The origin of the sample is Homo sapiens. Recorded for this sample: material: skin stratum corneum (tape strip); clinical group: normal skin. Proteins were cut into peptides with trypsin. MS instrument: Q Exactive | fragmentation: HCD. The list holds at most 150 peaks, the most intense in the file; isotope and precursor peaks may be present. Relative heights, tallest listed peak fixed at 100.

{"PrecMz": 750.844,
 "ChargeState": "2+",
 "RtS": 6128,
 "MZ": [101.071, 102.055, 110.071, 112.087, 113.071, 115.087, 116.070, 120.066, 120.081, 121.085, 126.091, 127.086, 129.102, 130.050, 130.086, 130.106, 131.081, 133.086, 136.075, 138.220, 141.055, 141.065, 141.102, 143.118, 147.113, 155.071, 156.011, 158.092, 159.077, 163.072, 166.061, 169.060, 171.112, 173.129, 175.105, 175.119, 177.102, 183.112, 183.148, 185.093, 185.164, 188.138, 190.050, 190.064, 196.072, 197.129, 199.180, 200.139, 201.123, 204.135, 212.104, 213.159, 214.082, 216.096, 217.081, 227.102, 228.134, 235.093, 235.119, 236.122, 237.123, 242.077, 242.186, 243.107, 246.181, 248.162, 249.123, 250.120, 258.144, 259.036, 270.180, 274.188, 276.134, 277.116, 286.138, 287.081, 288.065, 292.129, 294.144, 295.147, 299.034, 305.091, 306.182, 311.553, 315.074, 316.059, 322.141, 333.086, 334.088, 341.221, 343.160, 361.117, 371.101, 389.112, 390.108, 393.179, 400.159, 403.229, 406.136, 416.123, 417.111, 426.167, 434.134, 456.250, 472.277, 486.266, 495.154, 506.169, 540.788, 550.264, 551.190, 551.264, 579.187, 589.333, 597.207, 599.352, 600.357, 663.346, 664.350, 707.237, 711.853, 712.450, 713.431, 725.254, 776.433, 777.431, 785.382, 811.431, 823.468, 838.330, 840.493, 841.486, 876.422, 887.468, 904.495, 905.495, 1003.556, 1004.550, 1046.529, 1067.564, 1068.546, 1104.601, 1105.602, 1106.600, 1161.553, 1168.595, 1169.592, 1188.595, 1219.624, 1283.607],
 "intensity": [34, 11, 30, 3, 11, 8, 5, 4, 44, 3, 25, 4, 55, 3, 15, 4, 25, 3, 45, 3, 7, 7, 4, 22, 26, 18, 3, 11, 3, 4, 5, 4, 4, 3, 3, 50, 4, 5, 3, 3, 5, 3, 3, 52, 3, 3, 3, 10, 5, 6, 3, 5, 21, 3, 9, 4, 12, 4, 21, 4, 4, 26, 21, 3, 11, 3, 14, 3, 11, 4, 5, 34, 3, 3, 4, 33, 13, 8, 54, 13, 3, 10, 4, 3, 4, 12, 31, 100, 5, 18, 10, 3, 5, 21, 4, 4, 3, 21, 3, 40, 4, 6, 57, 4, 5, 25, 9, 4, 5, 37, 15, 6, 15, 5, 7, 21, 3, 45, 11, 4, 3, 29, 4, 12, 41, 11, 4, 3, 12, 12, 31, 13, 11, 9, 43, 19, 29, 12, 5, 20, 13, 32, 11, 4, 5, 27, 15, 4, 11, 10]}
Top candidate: (cam)-C(cam)DTYQLIM(ox)EVR, probability 0.75
Fragment annotation: b2 = 333.09; b3 = 434.13; a1 = 190.06; y1 = 175.12; Imm-Y = 136.08; y5 = 663.35; y7 = 904.50; y6 = 776.43; b3-H2O = 416.12; y4 = 550.26; y2 = 274.19; Imm-Q = 101.07; y9-CH4SO = 1104.60; y7-CH4SO = 840.49; y8-CH4SO = 1003.56; y9 = 1168.60; y4-CH4SO = 486.27; y5-CH4SO = 599.35; y3 = 403.23; y8 = 1067.56; y7 isotope = 905.50; b4-H2O = 579.19; y9 isotope = 1169.59; b5 = 725.25; y8-CH4SO isotope = 1004.55; b6 = 838.33; y6 isotope = 777.43; y1-NH3 = 158.09; y5 isotope = 664.35; y9-CH4SO isotope = 1105.60; y10-CH4SO = 1219.62; Imm-E = 102.06; a2 = 305.09; y7-NH3 = 887.47; y4 isotope = 551.26; b2 isotope = 334.09; int. TYQ = 393.18; y9-CH4SO 2nd isotope = 1106.60; b2-H2O = 315.07; b5-H2O = 707.24; y5-CH4SO isotope = 600.36; Imm-R-NH3 = 112.09; a3 = 406.14